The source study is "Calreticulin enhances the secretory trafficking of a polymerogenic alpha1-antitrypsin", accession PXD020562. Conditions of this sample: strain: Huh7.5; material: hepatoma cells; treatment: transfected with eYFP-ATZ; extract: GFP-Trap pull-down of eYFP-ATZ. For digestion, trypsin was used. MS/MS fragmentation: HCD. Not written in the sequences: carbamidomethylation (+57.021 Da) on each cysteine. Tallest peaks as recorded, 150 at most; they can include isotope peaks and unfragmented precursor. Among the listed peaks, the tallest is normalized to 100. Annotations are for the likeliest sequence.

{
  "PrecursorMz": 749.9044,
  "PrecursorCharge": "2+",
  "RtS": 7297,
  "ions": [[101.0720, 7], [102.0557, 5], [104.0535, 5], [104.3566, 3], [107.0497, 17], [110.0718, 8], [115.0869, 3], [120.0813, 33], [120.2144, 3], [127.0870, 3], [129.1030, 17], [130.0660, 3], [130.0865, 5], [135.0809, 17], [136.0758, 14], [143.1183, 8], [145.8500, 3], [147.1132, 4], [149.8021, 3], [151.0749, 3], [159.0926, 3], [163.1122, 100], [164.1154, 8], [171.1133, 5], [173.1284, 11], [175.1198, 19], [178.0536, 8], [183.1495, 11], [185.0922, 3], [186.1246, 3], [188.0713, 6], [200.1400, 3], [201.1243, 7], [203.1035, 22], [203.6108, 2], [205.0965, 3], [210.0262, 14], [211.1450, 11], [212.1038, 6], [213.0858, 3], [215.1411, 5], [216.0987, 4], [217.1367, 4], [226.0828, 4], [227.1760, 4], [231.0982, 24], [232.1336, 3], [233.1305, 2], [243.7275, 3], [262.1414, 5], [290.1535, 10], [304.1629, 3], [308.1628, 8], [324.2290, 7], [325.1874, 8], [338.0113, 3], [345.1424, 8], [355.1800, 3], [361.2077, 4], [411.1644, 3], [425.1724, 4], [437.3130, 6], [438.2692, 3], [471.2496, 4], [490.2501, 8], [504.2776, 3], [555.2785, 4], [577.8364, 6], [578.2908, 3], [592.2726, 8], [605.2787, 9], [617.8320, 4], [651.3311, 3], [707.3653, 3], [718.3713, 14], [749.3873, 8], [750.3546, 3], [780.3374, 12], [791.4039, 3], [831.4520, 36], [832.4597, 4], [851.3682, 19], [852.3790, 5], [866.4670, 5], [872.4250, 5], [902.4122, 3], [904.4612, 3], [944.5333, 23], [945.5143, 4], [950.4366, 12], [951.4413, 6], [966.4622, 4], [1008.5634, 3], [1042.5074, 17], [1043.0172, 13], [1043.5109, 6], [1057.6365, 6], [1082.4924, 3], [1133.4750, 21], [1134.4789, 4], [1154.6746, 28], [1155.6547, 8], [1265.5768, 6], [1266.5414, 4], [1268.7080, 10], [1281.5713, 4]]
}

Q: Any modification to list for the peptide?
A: No, there is none to report.

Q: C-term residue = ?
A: It is lysine (K).

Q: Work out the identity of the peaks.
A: y1 (147.1132), y2 (262.1414), y3 (361.2077), y4 (490.2501), y5 (605.2787), y6 (718.3713), y7 (831.4520), y8 (944.5333), y9 (1057.6365), y10 (1154.6746), y10++ (577.8364), y11 (1268.7080), b2 (231.0982), b3 (345.1424), b5 (555.2785), y1-H2O (129.1030), y1-NH3 (130.0865), b2-H2O (213.0858), b4-NH3 (425.1724), b6-NH3 (651.3311), a2 (203.1035), internal PLI (324.2290), internal NPL (325.1874), internal PLIL (437.3130), internal NPLI (438.2692), internal LIDE (471.2496), E immonium (102.0557), y7 iso1 (832.4597)

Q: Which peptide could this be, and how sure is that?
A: TENPLILIDEVDK
Match confidence: 99%

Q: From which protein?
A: Lon protease homolog, mitochondrial (LONP1, P36776), residues 582 to 594.